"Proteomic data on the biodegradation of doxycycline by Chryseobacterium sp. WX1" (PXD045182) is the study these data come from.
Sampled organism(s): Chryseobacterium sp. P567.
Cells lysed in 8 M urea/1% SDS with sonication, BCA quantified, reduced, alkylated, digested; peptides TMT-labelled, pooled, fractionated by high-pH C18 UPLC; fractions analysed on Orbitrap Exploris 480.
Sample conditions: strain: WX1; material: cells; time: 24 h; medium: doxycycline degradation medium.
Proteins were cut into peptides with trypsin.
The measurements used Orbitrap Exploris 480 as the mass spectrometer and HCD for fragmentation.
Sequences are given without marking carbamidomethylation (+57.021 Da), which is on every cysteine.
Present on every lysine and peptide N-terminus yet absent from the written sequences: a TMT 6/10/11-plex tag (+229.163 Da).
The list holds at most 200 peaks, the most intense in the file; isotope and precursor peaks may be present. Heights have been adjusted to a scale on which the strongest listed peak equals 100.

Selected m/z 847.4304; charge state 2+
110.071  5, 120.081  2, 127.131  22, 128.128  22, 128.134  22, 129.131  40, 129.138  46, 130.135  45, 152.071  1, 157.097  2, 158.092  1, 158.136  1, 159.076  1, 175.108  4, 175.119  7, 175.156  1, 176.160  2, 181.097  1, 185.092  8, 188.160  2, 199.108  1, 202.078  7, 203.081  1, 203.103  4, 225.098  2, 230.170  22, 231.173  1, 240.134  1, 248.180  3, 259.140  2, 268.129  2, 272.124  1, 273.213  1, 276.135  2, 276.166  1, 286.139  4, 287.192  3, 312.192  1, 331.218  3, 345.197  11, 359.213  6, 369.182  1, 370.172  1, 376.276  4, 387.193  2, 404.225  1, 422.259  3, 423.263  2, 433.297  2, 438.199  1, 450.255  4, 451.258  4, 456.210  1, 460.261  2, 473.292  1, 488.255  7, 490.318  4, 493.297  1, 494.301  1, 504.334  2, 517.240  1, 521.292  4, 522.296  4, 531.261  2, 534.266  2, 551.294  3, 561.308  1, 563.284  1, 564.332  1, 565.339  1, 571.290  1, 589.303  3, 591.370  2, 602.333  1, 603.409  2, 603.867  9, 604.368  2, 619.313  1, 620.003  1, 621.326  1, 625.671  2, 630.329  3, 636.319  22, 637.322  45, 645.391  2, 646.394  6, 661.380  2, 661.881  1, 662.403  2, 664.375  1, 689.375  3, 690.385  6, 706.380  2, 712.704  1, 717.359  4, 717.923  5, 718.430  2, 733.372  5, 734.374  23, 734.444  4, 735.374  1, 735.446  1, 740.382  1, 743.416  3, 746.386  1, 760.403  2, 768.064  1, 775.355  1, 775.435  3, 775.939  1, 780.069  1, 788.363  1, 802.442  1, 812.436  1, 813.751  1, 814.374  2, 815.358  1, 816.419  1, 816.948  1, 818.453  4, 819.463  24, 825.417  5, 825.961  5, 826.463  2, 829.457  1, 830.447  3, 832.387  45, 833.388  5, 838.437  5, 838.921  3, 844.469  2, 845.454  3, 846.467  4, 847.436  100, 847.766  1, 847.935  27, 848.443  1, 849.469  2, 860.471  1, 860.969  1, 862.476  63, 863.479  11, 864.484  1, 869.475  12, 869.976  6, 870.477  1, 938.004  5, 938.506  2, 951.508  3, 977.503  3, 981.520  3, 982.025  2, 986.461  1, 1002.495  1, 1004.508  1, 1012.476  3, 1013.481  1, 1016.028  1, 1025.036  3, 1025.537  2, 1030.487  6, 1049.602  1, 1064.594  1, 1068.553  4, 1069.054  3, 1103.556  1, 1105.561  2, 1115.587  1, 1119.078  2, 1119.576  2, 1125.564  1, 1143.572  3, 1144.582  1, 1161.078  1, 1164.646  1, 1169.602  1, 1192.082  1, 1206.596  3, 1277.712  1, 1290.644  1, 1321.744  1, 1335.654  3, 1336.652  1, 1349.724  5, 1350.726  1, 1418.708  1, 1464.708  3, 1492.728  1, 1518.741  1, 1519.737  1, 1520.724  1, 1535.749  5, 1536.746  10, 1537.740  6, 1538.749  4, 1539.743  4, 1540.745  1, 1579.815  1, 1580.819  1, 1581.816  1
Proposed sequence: EETQDPTIFQTR
Estimated confidence: 99%
Modifications: only the fixed ones | Molecular formula: C70[13C]4H117N18[15N]O26 | Calculated mass: 1692.8522 Da | Precursor mass error: -3.5 ppm | Explained intensity: 55% | Bonds covered: 10 of 11 | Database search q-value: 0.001 | From protein: Lipocalin-like domain-containing protein (EU348_01905, A0A411DHZ4) | Position in protein: 138-149 | Residues the ladder does not order: P6-T7
Ion assignments: 120.081 -> Imm-F, 127.131 -> reporter ion, 128.128 -> reporter ion, 128.134 -> reporter ion, 129.131 -> reporter ion, 129.138 -> reporter ion, 130.135 -> reporter ion, 158.092 -> y1-NH3, 175.119 -> y1, 230.170 -> cleaved tag, 231.173 -> cleaved tag iso1, 259.140 -> y2-NH3, 276.166 -> y2, 312.192 -> internal-PTI, 331.218 -> a1, 359.213 -> b1, 404.225 -> y3, 460.261 -> a2, 488.255 -> b2, 534.266 -> y4-NH3, 551.294 -> y4, 561.308 -> a3, 571.290 -> b3-H2O, 589.303 -> b3, 664.375 -> y5, 717.359 -> b4, 814.374 -> b5-H2O, 815.358 -> b5-NH3, 832.387 -> b5, 833.388 -> b5 iso1, 838.921 -> precursor-NH3^2, 844.469 -> y7-H2O, 845.454 -> y7-NH3, 847.436 -> precursor^2, 847.935 -> precursor^2 iso1, 848.443 -> precursor^2 iso2, 862.476 -> y7, 863.479 -> y7 iso1, 864.484 -> y7 iso2, 977.503 -> y8, 1002.495 -> a7, 1012.476 -> b7-H2O, 1013.481 -> b7-H2O iso1, 1030.487 -> b7, 1105.561 -> y9, 1125.564 -> b8-H2O, 1143.572 -> b8, 1144.582 -> b8 iso1, 1290.644 -> b9, 1335.654 -> y11, 1336.652 -> y11 iso1, 1418.708 -> b10, 1519.737 -> b11